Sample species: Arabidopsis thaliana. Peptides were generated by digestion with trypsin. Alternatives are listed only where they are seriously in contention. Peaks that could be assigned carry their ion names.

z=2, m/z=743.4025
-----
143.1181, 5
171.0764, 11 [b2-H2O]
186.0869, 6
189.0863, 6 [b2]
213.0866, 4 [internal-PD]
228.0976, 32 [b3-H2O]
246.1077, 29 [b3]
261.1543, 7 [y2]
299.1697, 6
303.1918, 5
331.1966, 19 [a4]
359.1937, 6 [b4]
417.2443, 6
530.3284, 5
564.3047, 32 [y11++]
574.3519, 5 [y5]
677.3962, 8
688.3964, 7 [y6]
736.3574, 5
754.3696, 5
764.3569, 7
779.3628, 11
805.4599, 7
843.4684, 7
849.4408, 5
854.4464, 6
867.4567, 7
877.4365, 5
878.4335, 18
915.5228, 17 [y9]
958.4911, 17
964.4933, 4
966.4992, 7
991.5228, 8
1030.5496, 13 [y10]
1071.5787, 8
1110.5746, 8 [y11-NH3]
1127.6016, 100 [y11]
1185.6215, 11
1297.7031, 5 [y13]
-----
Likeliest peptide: TSGLPDGGINSLINK, 0.99
Theoretical neutral mass: 1484.7835 Da | Mass error: +4.7 ppm | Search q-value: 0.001